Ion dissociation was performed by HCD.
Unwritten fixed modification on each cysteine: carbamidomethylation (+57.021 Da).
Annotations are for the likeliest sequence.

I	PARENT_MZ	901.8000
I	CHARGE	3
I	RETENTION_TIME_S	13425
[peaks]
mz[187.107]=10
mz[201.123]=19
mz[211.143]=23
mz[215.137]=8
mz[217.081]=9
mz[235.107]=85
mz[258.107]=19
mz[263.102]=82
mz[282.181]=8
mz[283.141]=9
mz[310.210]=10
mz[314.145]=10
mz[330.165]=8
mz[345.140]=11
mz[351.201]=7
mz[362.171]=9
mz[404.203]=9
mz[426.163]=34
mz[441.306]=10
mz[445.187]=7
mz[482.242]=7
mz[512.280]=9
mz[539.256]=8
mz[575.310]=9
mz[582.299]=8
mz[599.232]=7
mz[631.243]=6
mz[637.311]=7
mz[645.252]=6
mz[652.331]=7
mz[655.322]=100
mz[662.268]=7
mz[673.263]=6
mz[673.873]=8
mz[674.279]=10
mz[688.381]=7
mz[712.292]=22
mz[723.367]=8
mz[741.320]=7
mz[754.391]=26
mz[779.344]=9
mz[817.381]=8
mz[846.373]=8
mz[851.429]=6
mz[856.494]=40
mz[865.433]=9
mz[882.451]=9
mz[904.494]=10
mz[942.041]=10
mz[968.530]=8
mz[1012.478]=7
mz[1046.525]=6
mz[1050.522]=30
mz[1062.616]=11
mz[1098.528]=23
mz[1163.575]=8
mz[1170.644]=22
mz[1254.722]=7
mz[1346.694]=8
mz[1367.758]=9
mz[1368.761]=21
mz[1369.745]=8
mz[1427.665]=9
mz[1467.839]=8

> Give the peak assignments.
y3 +SAH: 314.145
y4 +M: 445.187
y6 +PL: 655.322
y7 +V: 754.391
y8 +Q: 882.451
y10 +SE: 1098.528
y13 +SLE: 1427.665
b3 +FYD: 426.163
b4 +L: 539.256
b5 +L: 652.331
b6 +A: 723.367
b7 +Q: 851.429
b9 +QA: 1050.522
y6-H2O: 637.311
y8-NH3: 865.433
b12-NH3: 1346.694
a2: 283.141
internal VPL: 310.210
internal SLE: 330.165
internal SEQ: 345.140

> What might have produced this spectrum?
#1 FYDLLAQQAILSLESEQVPLMSAH | 98%

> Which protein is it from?
Nucleoporin Nup37 (NUP37, Q8NFH4), residues 192 to 215.

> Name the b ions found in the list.
b3, b4, b5, b6, b7 and b9.

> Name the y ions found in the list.
y3, y4, y6, y7, y8, y10 and y13.

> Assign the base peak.
m/z 655.322 = y6; the last 6 residues (PLMSAH), charge 1+.